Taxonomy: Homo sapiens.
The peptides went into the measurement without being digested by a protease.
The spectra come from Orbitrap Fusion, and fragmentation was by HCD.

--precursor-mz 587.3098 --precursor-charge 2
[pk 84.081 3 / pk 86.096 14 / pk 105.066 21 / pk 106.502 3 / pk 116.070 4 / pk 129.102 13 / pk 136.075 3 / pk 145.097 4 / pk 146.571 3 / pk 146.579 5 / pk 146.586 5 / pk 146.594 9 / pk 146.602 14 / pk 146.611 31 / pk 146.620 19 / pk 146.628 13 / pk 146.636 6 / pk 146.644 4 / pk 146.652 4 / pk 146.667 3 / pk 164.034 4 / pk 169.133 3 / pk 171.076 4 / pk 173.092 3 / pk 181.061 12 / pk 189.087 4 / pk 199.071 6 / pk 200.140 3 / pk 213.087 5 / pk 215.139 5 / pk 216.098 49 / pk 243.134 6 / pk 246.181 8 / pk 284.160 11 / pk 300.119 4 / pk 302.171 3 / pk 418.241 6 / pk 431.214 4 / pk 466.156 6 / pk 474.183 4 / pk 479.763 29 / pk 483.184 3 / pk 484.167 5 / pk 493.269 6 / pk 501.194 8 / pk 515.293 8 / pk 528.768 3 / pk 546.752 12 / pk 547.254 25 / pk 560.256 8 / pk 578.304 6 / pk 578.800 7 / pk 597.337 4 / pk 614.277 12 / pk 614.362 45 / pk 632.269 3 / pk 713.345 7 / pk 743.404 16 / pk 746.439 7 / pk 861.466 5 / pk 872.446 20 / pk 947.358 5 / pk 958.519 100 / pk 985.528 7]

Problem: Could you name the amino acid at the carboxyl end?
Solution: The residue is valine (V).

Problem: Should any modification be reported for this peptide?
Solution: The answer is no.

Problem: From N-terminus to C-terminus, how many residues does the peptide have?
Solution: 11 residues.

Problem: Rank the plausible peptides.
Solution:
* STLEEPVGSRV [99%]

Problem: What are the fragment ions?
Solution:
m/z 418.241: y4
m/z 614.362: y6
m/z 743.404: y7
m/z 872.446: y8
m/z 985.528: y9
m/z 493.269: y9²⁺
m/z 189.087: b2
m/z 302.171: b3
m/z 431.214: b4
m/z 560.256: b5
m/z 528.768: b10²⁺
m/z 597.337: y6-NH3
m/z 171.076: b2-H2O
m/z 284.160: b3-H2O
m/z 578.304: prec-H2O²⁺
m/z 578.800: prec-NH3²⁺
m/z 86.096: Imm-L/I

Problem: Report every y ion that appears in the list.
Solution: y4, y6, y7, y8 and y9.

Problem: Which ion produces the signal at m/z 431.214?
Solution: The ion at m/z 431.214 is b4, corresponding to the first 4 residues (STLE), charge 1+.

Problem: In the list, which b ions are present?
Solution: b2, b3, b4, b5 and b10.

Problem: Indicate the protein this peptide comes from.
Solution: Zinc finger protein 212 (ZNF212, Q9UDV6), residues 268 to 278.